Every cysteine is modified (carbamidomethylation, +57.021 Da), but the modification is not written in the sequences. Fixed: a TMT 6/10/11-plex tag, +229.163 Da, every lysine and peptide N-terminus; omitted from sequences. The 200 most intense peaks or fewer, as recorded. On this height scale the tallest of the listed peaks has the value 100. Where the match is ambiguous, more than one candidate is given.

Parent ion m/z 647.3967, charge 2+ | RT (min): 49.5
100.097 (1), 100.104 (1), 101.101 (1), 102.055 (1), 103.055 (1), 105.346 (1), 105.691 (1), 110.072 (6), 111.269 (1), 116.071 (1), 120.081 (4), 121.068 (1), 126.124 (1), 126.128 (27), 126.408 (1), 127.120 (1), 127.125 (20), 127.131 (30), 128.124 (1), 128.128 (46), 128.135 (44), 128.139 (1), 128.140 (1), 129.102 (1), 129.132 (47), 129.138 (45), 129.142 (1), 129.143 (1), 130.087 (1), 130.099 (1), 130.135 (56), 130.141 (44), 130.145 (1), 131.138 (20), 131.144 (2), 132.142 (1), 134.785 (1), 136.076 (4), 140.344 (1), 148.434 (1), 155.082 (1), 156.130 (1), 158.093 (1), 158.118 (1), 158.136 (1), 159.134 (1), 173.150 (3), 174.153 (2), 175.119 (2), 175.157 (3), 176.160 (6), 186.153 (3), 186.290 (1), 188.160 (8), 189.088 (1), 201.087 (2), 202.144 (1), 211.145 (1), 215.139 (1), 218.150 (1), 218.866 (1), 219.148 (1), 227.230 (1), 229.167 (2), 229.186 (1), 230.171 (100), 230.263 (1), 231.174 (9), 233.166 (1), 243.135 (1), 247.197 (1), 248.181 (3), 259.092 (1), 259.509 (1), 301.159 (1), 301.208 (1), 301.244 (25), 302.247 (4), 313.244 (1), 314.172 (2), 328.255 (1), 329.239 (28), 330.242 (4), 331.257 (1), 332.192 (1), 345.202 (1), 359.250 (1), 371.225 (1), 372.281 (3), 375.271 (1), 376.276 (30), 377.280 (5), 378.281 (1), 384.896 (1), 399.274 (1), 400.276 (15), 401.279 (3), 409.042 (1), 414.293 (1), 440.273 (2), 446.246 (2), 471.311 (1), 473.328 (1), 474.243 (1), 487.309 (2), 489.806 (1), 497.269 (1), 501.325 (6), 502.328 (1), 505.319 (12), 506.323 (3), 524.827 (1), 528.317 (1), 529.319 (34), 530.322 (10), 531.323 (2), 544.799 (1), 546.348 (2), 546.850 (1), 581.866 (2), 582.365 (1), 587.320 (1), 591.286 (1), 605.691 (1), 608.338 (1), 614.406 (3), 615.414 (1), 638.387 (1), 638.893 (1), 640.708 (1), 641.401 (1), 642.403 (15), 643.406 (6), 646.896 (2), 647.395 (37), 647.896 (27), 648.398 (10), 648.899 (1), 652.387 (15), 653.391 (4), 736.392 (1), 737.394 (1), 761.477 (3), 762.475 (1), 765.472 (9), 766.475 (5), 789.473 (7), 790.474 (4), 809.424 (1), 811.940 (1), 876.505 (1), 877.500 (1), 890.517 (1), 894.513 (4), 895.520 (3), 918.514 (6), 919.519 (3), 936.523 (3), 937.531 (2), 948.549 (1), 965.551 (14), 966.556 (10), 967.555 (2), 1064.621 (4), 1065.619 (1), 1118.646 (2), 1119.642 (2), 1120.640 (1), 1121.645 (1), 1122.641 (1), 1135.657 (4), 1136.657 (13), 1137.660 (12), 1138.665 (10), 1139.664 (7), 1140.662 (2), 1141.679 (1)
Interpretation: VAELFEK - firm
PTMs: only the fixed ones
Chemical formula: C55[13C]8H102N10[15N]2O16
Error: +3.3 ppm
Intensity explained: 85%
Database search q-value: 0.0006
Neutral mass: 1292.779 Da
Residues the ladder does not order: none
Labelled peaks: 102.055 [immonium E]; 120.081 [immonium F]; 126.124 [reporter]; 126.128 [reporter]; 127.120 [reporter]; 127.125 [reporter]; 127.131 [reporter]; 128.124 [reporter]; 128.128 [reporter]; 128.135 [reporter]; 128.139 [reporter]; 128.140 [reporter]; 129.132 [reporter]; 129.138 [reporter]; 129.142 [reporter]; 129.143 [reporter]; 130.135 [reporter]; 130.141 [reporter]; 130.145 [reporter]; 131.138 [reporter]; 131.144 [reporter]; 132.142 [reporter isotope]; 201.087 [int(AE)]; 215.139 [int(EL-CO)]; 230.171 [intact tag]; 231.174 [intact tag isotope]; 243.135 [int(EL)]; 301.244 [a1]; 302.247 [a1 isotope]; 314.172 [int(AEL)]; 329.239 [b1]; 330.242 [b1 isotope]; 359.250 [y1-NH3]; 372.281 [a2]; 376.276 [y1]; 377.280 [y1 isotope]; 378.281 [y1 2nd isotope]; 400.276 [b2]; 401.279 [b2 isotope]; 487.309 [y2-H2O]; 501.325 [a3]; 502.328 [a3 isotope]; 505.319 [y2]; 506.323 [y2 isotope]; 529.319 [b3]; 530.322 [b3 isotope]; 531.323 [b3 2nd isotope]; 614.406 [a4]; 615.414 [a4 isotope]; 638.387 [parent-H2O(2+)]; 638.893 [parent-H2O(2+) isotope]; 642.403 [b4]; 643.406 [b4 isotope]; 647.395 [parent(2+)]; 647.896 [parent(2+) isotope]; 648.398 [parent(2+) 2nd isotope]; 648.899 [parent(2+) 3rd isotope]; 652.387 [y3]; 653.391 [y3 isotope]; 761.477 [a5]; 762.475 [a5 isotope]; 765.472 [y4]; 766.475 [y4 isotope]; 789.473 [b5]; 790.474 [b5 isotope]; 876.505 [y5-H2O]; 890.517 [a6]; 894.513 [y5]; 895.520 [y5 isotope]; 918.514 [b6]; 919.519 [b6 isotope]; 965.551 [y6]; 966.556 [y6 isotope]; 967.555 [y6 2nd isotope]

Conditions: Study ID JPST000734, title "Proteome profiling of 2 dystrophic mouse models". The sample comes from Mus musculus. Experimental condition: strain: C57BL/6 background; material: tibialis anterior muscle; health: mixed: healthy and Duchenne muscular dystrophy models; time: 80 weeks of age; multiplexed genotypes: wild type, mdx, mdx52 (3 mice each); fraction: IEF fraction 57. Proteins were digested with trypsin. Data were collected with HCD fragmentation on Q Exactive.